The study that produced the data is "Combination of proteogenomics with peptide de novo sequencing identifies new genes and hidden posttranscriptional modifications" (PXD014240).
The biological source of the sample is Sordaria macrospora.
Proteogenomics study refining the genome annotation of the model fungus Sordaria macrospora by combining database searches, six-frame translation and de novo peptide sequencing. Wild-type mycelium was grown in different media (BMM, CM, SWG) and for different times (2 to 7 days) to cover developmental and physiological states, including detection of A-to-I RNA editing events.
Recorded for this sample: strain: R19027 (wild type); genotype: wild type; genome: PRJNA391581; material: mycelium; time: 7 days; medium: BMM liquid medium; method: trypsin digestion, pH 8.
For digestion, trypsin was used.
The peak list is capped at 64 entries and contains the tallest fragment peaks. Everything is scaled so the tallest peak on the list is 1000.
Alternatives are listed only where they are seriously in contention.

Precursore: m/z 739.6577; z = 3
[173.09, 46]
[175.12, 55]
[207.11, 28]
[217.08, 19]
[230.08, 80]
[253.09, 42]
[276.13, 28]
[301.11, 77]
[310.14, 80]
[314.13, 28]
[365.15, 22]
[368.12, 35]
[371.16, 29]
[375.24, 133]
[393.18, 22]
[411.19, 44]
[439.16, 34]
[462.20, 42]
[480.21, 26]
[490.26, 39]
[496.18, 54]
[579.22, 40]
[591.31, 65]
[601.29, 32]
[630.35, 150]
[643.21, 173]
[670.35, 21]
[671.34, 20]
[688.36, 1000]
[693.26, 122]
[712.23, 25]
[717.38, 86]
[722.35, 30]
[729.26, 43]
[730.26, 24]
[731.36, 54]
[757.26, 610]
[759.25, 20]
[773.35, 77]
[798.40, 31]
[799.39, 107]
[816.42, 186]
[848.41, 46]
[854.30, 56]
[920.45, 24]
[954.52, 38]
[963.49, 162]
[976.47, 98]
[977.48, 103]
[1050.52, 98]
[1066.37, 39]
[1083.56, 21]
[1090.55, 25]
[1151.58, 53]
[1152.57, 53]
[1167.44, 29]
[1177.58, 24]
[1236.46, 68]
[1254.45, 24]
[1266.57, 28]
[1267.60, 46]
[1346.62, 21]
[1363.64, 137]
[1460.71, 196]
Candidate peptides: {"HDDAGM(ox)NPPDTSFQPTDTVR": 0.99}
Modified residues: oxidation on M6 | Chemical formula: C91H137N27O36S | Theoretical neutral mass: 2215.9440 Da | Precursor mass error: +3.3 ppm | Intensity explained: 73% | Cleavages seen: 16 of 19 | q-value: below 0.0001 | Taxon: Sordaria macrospora | Neutral mass: 2215.951 Da | Order not shown by the fragments: H1-D2, P9-D10, T18-V19
Fragment matches: 688.36 = y6, 757.26 = b7, 1460.71 = y13, 816.42 = y7, 643.21 = b6, 963.49 = y8, 1363.64 = y12, 375.24 = y3, 693.26 = b7-CH4SO, 799.39 = y7-NH3, 1050.52 = y9, 310.14 = int PPD, 1236.46 = b12-H2O, 591.31 = y5, 854.30 = b8, 175.12 = y1, 496.18 = b5, 1151.58 = y10, 411.19 = int PPDT, 729.26 = a7, 253.09 = b2, 579.22 = b6-CH4SO, 490.26 = y4, 368.12 = b3, 439.16 = b4, 798.40 = y7-H2O, 722.35 = y13-NH3^2, 1167.44 = b11, 276.13 = int FQ, 314.13 = int PDT, 670.35 = y6-H2O, 1346.62 = y12-NH3, 671.34 = y6-NH3, 217.08 = int DT